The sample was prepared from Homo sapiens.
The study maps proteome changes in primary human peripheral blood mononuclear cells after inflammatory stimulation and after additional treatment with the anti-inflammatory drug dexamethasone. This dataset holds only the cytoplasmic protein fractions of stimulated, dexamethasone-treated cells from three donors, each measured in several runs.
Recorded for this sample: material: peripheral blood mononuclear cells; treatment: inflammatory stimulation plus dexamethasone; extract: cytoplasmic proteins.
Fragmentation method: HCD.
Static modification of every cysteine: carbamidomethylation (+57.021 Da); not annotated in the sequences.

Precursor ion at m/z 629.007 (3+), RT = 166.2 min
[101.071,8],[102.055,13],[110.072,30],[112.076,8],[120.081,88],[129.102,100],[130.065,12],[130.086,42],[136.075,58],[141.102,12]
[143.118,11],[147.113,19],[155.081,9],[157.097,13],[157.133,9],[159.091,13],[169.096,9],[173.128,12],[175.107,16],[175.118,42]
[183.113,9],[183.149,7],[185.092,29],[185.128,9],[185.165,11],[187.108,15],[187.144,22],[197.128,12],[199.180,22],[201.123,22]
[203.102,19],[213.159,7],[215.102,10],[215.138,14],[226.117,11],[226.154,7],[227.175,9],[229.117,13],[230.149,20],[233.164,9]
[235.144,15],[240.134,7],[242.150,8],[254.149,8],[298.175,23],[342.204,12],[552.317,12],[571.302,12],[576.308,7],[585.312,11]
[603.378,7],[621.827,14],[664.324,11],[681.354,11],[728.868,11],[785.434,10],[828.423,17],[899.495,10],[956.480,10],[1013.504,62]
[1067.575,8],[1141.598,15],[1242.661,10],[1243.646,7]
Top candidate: TTLIDVTKGQFETYLR
Reliability: 99%
Neutral mass: 1883.999 Da
Peaks accounted for: imm Q 101.07, imm E 102.06, imm F 120.08, imm Y 136.08, int VT-CO 173.13, a2 175.11, y1 175.12, int VT-H2O 183.11, b2-H2O 185.09, int DV-CO 187.11, int TL-CO 187.14, int TL-H2O 197.13, int LI-CO 199.18, int VT 201.12, b2 203.10, int DV 215.10, int TL 215.14, int LI 227.18, int ID 229.12, int TK 230.15, b3-H2O 298.18, int LID 342.20, y4 552.32, y9²⁺ 571.30, y10²⁺ 621.83, y5-NH3 664.32, y5 681.35, y12²⁺ 728.87, y6 828.42, y7 956.48, y8 1013.50, y9 1141.60